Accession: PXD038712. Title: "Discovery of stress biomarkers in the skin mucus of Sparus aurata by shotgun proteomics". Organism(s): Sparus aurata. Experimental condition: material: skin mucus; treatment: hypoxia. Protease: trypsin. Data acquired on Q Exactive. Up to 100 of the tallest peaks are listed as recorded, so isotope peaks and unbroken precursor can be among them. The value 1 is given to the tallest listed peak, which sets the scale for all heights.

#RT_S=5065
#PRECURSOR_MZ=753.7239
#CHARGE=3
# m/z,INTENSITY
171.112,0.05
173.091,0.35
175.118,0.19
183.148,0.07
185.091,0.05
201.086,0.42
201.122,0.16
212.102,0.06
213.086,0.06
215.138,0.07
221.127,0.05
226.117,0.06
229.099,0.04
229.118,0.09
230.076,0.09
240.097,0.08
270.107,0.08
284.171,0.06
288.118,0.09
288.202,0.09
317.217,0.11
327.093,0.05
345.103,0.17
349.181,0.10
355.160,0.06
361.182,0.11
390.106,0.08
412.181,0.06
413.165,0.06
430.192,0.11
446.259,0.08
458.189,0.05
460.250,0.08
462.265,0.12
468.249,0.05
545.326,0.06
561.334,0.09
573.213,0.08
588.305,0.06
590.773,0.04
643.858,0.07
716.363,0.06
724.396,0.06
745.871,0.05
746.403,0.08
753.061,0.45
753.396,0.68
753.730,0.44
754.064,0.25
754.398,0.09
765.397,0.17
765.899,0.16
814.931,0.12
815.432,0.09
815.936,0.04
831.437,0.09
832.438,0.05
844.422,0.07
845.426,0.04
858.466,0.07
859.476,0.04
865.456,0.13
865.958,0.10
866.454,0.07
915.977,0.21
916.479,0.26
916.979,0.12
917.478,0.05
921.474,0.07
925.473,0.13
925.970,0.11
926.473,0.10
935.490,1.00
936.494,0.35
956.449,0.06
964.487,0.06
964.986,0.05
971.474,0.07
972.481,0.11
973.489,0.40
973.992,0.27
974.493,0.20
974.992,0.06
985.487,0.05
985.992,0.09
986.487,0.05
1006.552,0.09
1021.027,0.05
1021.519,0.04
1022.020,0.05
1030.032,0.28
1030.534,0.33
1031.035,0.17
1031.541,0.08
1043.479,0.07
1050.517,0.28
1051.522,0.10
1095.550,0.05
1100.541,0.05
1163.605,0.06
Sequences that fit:
#1 AELDTTVAERDSLGQQVEGLK, 0.99
Calculated mass: 2258.1390 Da
Matched intensity: 36%
Bonds covered: 10 of 20
Protein: Golgin B1 (golgb1, A0A671VXN4)
Observed mass: 2258.150 Da
Order not fixed by the main ion series: A1-E2, A8-L13, G14-Q16, G19-K21
Peaks accounted for:
  317.217 y3 +GLK
  446.259 y4 +E
  545.326 y5 +V
  858.466 y8 +GQQ
  765.397 y14 2+
  814.931 y15 2+ +V
  865.456 y16 2+ +T
  915.977 y17 2+ +T
  973.489 y18 2+ +D
  1030.032 y19 2+ +L
  201.086 b2 +AE
  964.487 y18-H2O 2+
  1021.027 y19-H2O 2+
  173.091 a2
  765.899 y14 2+ M+1
  815.432 y15 2+ M+1
  815.936 y15 2+ M+2
  859.476 y8 M+1
  865.958 y16 2+ M+1
  866.454 y16 2+ M+2
  916.479 y17 2+ M+1
  916.979 y17 2+ M+2
  917.478 y17 2+ M+3
  964.986 y18-H2O 2+ M+1
  973.992 y18 2+ M+1
  974.493 y18 2+ M+2
  974.992 y18 2+ M+3
  1030.534 y19 2+ M+1
  1031.035 y19 2+ M+2
  1031.541 y19 2+ M+3
Looks chimeric with: GGDDLDPNYVLSSR [z=2] - y1 175.118, b3 230.076, b4 345.103, y3 349.181, b5 458.189, y4 462.265, y5 561.334, b6 573.213, y6 724.396, y8 935.490, y9 1050.517, y10 1163.605